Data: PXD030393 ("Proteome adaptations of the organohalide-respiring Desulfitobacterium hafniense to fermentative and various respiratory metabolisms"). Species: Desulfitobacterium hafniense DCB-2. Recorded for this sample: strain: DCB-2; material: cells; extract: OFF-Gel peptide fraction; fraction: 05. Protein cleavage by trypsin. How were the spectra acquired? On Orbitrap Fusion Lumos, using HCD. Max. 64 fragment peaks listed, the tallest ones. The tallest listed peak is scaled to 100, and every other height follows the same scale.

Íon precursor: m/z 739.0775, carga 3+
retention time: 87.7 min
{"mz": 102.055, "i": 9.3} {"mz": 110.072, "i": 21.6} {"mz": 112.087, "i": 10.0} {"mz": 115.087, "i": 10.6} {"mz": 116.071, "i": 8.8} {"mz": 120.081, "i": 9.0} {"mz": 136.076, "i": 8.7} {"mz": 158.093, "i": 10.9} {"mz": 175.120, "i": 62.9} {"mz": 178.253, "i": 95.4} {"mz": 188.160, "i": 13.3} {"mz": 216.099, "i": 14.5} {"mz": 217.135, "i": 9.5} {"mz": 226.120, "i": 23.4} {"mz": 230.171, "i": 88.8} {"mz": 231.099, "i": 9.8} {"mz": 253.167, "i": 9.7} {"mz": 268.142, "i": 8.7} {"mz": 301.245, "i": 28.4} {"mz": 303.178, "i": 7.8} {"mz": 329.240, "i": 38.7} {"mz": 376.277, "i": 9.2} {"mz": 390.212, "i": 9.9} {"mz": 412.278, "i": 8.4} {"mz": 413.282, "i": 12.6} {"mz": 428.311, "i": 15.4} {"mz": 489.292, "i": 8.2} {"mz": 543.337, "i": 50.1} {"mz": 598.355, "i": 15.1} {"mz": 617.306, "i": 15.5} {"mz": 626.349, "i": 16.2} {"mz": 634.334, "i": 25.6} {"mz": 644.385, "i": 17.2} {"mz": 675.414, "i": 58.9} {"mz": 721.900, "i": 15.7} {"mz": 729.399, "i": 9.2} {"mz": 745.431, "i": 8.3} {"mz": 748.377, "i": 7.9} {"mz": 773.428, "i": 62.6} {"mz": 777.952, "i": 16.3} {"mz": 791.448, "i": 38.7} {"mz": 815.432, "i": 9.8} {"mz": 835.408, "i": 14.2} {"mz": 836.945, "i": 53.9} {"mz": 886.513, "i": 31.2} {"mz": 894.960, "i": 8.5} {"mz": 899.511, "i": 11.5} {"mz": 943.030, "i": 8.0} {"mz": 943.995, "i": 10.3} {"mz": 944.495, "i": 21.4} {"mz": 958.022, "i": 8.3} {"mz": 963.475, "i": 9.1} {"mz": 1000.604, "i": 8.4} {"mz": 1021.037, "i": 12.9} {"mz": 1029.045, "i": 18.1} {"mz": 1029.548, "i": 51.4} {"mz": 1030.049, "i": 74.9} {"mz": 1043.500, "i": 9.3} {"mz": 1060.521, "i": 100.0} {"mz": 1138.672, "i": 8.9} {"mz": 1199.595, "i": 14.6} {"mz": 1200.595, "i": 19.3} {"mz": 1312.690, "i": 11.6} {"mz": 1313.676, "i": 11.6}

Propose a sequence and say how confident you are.
(tmt)-VVDTEIIRPQSNPFSQR
Confidence: 99%

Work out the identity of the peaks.
102.055: Imm-E, 112.087: Imm-R-NH3, 120.081: Imm-F, 158.093: y1-NH3, 175.120: y1, 216.099: QS internal, 226.120: PQ internal, 230.171: tag ion, 231.099: TE internal, 301.245: a1, 303.178: y2, 329.240: b1, 390.212: y3, 428.311: b2, 543.337: b3, 617.306: y5-NH3, 634.334: y5, 644.385: b4, 721.900: y12 2+, 745.431: a5, 748.377: y6, 773.428: b5, 791.448: b12 2+, 835.408: y7, 836.945: y14 2+, 886.513: b6, 943.995: y16 2+, 944.495: y16 2+ 13C, 963.475: y8, 1043.500: y9-NH3, 1060.521: y9, 1138.672: b8-NH3, 1199.595: y10-NH3, 1200.595: y10-NH3 13C, 1312.690: y11-NH3

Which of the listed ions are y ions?
y1, y2, y3, y5, y6, y7, y8, y9, y12, y14 and y16.